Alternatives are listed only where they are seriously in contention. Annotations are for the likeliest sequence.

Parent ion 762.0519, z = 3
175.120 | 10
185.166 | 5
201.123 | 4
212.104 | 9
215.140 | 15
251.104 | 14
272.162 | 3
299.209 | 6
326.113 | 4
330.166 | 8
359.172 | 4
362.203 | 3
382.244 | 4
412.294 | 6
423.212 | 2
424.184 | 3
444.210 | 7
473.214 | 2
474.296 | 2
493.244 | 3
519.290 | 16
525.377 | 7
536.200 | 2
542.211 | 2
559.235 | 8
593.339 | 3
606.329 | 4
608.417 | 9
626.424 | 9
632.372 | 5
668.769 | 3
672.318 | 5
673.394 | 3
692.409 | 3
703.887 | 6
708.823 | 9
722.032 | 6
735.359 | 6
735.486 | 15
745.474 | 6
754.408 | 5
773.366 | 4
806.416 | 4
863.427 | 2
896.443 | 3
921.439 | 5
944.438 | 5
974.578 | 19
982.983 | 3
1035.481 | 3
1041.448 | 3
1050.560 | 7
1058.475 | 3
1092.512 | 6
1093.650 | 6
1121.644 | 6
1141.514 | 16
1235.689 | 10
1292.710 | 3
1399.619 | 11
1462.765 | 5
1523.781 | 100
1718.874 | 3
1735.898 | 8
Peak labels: y1+ +R 175.120, y5+ 519.290, y6+ +I 632.372, y7+ +C[Propionamide] 806.416, y8+ +D 921.439, y9+ +N 1035.481, y10+ +G 1092.512, b5+ 593.339, b6+ +V 692.409
Interpretation: DKHVIVIGGGDTGNDC[Propionamide]IGTSVR [toss-up]
Precursor neutral mass: 2283.134 Da

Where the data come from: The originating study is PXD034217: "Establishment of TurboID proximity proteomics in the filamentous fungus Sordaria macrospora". Derived from Sordaria macrospora. Experimental condition: material: mycelium; medium: Sordaria Westergaard's medium with 50 nM biotin and 40 mg/L arginine; time: 4 days growth; treatment: biotin boost 10 µM, 30 min; extract: biotin affinity purification (Strep-Tactin). Proteins were proteolysed with trypsin. Instrument for these spectra: Q Exactive HF. Fragments with a clear isotope pattern were recalculated as singly charged ions.